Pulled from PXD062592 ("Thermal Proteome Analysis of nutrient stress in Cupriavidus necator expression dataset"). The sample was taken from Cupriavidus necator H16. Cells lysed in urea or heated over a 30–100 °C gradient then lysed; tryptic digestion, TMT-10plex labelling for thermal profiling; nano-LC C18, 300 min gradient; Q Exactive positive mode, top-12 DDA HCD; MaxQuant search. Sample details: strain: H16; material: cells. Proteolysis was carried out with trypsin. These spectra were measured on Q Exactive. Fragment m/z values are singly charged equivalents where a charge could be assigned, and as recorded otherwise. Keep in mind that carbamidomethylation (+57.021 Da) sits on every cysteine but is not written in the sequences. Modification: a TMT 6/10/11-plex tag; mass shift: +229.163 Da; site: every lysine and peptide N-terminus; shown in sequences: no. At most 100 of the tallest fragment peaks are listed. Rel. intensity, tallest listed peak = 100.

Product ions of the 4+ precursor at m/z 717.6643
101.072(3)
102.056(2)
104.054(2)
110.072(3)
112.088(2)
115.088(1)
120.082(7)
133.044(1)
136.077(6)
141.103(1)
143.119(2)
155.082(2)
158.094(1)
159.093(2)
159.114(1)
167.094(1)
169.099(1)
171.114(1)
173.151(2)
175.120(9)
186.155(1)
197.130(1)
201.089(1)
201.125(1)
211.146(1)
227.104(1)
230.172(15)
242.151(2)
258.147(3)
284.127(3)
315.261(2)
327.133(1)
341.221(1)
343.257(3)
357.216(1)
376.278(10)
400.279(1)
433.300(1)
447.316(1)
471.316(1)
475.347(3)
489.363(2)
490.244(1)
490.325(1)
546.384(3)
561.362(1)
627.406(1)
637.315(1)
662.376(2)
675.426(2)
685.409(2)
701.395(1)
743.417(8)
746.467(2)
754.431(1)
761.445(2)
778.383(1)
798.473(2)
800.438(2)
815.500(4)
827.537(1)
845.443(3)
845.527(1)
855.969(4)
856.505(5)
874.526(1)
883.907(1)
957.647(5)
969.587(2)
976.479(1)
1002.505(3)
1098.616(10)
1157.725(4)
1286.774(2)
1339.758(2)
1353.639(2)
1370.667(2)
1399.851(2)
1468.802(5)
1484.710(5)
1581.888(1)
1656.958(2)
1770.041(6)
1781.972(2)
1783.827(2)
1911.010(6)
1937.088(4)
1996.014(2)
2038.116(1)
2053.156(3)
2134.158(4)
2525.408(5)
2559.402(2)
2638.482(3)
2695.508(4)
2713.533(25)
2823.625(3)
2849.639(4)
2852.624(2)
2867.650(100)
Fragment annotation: y1 at 175.120; y6 at 957.647; y8 at 1157.725; y9 at 1286.774; y10 at 1399.851; y12 at 1656.958; y13 at 1770.041; y16 at 2053.156; y21 at 2525.408; b1 at 343.257; b2 at 400.279; b3 at 471.316; b6 at 815.500; b9 at 1098.616; b11 at 1339.758; b12 at 1468.802; b13 at 1581.888; b14(2+) at 855.969; b15 at 1781.972; b16 at 1911.010; y1-17 at 158.094; y5-17 at 827.537; b6-17 at 798.473; a1 at 315.261; prec at 2867.650; internal PAD at 284.127; immonium Q at 101.072; immonium E at 102.056; immonium R-17 at 112.088; whole tag at 230.172
Rank 1: IGATSRPADIQELEAEIAQLKR
Estimated probability: 99%
Mods: only the fixed ones
Precursor mass error: -0.0 ppm
Matched intensity: 54%
Taxon: Cupriavidus necator